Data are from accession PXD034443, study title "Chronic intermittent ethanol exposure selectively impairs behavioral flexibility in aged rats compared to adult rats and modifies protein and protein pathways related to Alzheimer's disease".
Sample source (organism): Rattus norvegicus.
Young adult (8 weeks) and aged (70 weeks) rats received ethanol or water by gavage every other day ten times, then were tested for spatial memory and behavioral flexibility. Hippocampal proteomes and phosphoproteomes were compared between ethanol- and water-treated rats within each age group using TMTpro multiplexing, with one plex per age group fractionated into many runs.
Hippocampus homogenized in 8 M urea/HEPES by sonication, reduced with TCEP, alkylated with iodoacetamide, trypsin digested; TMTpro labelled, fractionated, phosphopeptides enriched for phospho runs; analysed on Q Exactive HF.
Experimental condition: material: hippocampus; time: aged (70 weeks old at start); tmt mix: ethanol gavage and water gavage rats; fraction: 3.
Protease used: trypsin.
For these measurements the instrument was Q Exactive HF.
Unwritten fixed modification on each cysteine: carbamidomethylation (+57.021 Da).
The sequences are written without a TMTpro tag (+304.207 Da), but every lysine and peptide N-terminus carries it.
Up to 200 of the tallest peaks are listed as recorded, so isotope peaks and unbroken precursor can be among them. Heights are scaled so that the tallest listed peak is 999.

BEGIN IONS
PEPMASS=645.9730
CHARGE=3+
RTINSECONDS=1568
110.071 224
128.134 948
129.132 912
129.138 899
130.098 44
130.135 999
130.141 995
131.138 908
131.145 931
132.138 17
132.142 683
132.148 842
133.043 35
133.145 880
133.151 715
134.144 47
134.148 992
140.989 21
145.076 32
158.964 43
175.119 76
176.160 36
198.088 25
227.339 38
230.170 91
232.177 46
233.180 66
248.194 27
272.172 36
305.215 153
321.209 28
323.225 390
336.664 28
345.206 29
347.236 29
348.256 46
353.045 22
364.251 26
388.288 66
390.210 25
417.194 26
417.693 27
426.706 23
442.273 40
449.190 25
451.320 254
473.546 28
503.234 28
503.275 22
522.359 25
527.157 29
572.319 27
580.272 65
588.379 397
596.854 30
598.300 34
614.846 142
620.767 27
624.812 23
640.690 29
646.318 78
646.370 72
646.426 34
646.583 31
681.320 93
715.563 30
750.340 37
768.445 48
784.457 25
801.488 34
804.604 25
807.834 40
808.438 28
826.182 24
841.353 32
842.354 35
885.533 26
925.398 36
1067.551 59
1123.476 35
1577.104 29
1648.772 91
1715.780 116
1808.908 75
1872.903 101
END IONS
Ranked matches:
1. CDTCM[+15.9949]M[+15.9949]NVHK	99%
Formula: C65[13C]14H132N18[15N]4O25S4; Monoisotopic mass: 1934.8968 Da; Share of listed intensity explained: 81%; Bond coverage: 6 of 9; Precursor neutral mass: 1934.897 Da
Fragment matches: 110.071 Imm-H; 128.134 tag reporter; 129.132 tag reporter; 129.138 tag reporter; 130.135 tag reporter; 130.141 tag reporter; 131.138 tag reporter; 131.145 tag reporter; 132.138 tag reporter; 132.142 tag reporter; 132.148 tag reporter; 133.043 Imm-C(cam); 133.145 tag reporter; 133.151 tag reporter; 134.144 tag reporter; 134.148 tag reporter; 305.215 cleaved tag; 451.320 y1; 580.272 b2; 588.379 y2; 681.320 b3; 784.457 y4-NH3; 801.488 y4; 841.353 b4; 842.354 b4 M+1